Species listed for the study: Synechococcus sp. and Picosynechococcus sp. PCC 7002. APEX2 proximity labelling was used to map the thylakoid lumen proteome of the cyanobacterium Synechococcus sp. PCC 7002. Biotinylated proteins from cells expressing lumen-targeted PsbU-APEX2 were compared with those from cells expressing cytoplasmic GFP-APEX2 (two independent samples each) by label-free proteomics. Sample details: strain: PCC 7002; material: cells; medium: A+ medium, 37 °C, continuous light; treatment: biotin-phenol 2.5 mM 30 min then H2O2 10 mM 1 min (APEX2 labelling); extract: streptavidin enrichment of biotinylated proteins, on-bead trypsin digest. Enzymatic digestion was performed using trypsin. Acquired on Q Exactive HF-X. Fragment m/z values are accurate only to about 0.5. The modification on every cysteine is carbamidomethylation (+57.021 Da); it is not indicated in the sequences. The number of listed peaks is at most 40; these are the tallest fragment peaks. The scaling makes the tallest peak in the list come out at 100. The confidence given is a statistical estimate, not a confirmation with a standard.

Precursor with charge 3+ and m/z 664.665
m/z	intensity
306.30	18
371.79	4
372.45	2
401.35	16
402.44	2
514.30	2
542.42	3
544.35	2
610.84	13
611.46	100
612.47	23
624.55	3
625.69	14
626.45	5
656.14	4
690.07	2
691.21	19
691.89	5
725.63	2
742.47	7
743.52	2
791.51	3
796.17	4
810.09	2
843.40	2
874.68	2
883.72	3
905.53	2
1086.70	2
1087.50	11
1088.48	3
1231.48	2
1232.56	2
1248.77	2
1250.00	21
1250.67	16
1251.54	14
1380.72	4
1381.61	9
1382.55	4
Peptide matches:
- ILALMDSVDEYMPLPER (99%)
Modifications: none; Molecular formula: C88H142N20O28S2; Monoisotopic mass: 1990.9744 Da; Backbone bonds with an ion: 9 of 16; From protein: Elongation factor Tu (tuf, B1XI63); Observed mass: 1990.973 Da; Residues whose order the peaks leave open: A3-L4, D6-S7, V8-E10, P15-R17
Peak identities:
ion	m/z
y5(2+)	306.30
y6(2+)	371.79
y3	401.35
y3 13C	402.44
y4	514.30
b5	542.42
y5	611.46
y5 13C	612.47
b11(2+)	625.69
b12(2+)	691.21
y6	742.47
y6 13C	743.52
y13(2+)	791.51
y15(2+)	883.72
y7	905.53
b10	1087.50
b10 13C	1088.48
y10	1248.77
b11	1250.67
b11 13C	1251.54
b12	1381.61
b12 13C	1382.55